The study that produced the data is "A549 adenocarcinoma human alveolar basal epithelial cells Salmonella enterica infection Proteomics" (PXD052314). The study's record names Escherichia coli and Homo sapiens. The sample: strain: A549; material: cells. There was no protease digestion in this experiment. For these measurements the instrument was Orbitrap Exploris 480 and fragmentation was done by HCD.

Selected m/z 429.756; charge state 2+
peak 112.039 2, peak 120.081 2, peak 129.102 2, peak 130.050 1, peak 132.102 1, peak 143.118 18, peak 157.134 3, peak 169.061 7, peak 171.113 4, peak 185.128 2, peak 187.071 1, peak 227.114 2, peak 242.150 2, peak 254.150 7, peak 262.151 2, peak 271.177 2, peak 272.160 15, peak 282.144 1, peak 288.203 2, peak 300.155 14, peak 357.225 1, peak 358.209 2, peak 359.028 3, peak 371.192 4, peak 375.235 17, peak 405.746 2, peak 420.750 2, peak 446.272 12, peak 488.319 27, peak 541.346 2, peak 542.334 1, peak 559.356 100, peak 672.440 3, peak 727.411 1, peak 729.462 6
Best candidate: [Acetyl]-SGIALSRL [confident]
Theoretical neutral mass: 857.4971 Da
Bonds covered: 7 of 7
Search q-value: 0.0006
Protein match: SUMO-conjugating enzyme UBC9 (UBE2I, P63279)
Order not shown by the fragments: none
Peak assignments:
* 559.356 = y5
* 488.319 = y4
* 143.118 = internal GI-CO
* 375.235 = y3
* 272.160 = a3
* 300.155 = b3
* 169.061 = b2-H2O
* 729.462 = y7
* 371.192 = b4
* 171.113 = internal GI
* 672.440 = y6
* 157.134 = internal IA-CO
* 185.128 = internal IA
* 358.209 = y3-NH3
* 271.177 = y2-NH3
* 420.750 = precursor-H2O++
* 242.150 = internal GIA
* 288.203 = y2
* 541.346 = y5-H2O
* 130.050 = b1
* 132.102 = y1
* 542.334 = y5-NH3
* 357.225 = y3-H2O
* 727.411 = b7
* 282.144 = b3-H2O
* 187.071 = b2